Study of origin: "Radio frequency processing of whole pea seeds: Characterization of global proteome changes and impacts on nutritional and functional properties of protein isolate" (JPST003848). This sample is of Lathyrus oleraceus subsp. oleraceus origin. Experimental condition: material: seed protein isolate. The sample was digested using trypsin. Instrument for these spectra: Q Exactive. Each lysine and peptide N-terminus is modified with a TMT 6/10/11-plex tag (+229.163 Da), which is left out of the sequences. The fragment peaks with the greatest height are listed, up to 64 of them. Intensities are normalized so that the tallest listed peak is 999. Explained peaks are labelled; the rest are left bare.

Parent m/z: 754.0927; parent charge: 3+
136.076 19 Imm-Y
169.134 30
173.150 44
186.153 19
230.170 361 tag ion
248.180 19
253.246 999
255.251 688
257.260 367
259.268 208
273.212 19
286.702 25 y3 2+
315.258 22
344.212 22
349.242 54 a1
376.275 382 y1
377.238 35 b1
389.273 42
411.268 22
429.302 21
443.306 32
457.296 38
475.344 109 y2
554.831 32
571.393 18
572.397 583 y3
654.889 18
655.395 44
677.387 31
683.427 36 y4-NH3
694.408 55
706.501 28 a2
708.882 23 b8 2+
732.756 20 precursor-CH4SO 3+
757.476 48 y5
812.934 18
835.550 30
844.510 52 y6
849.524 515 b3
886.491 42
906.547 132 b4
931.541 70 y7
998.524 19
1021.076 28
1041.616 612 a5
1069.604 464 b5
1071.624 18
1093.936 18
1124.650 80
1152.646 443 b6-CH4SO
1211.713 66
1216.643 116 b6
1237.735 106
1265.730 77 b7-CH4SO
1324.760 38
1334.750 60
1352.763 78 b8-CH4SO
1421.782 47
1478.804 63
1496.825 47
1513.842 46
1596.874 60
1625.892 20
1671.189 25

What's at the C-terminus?
K, that is, lysine.

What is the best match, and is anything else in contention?
FKDGYM(+15.99)ISSGQPVK
Est. probability: 99%

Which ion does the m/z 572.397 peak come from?
What appears at m/z 572.397 is y3, namely the last 3 residues (PVK), charge 1+.

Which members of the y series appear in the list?
y1, y2, y3, y5, y6 and y7.